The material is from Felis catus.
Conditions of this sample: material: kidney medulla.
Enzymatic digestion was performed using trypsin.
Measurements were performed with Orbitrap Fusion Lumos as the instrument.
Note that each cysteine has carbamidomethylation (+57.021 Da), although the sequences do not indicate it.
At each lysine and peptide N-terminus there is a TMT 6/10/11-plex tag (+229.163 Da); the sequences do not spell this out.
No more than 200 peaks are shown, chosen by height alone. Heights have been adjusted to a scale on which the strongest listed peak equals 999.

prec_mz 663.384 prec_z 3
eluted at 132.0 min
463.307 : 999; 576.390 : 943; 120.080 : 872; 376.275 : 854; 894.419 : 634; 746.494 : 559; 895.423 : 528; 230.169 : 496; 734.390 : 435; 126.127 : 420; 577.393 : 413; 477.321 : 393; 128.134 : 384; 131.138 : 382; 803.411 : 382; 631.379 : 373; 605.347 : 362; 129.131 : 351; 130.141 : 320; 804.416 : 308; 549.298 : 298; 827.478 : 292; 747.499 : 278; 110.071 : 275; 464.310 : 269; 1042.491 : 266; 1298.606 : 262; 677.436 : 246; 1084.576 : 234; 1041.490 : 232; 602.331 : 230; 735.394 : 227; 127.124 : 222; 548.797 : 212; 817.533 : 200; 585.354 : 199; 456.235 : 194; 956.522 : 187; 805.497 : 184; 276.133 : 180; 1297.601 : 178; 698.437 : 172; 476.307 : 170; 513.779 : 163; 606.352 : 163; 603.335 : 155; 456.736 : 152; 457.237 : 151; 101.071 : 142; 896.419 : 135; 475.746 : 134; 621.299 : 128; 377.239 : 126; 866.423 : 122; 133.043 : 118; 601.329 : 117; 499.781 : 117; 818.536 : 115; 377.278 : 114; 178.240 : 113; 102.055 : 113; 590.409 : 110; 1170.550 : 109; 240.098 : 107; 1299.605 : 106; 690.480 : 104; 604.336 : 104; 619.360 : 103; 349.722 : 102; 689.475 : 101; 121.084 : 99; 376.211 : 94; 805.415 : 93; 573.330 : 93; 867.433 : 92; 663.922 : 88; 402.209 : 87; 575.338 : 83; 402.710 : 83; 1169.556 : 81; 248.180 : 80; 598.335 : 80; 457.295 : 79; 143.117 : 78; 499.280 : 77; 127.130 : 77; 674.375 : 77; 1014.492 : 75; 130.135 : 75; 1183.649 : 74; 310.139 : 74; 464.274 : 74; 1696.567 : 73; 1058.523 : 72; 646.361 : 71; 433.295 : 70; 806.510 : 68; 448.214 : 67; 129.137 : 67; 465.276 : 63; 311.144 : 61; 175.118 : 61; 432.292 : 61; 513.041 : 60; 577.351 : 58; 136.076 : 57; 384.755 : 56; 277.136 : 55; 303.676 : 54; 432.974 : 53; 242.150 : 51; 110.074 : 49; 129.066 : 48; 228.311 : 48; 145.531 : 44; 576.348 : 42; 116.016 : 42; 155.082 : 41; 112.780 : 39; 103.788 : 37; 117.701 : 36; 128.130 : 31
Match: VQQLEEQVQSLTK
ID confidence: 99%
Close rivals: none in contention
Monoisotopic mass: 1987.1356 Da | Intensity explained: 28% | Bond coverage: 11 of 12 | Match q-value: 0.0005 | Precursor neutral mass: 1987.130 Da | Residues whose order the peaks leave open: V1-Q2
Identified fragments:
ion	m/z
imm Q	101.071
imm E	102.055
tag reporter	126.127
tag reporter	127.124
tag reporter	127.130
tag reporter	128.130
tag reporter	128.134
tag reporter	129.131
tag reporter	129.137
tag reporter	130.135
tag reporter	130.141
tag reporter	131.138
cleaved tag	230.169
y1	376.275
y1 13C	377.278
b2	457.295
y2	477.321
b3	585.354
y3	590.409
y4	677.436
b4	698.437
y5	805.497
b5	827.478
b6	956.522
b7	1084.576
b8	1183.649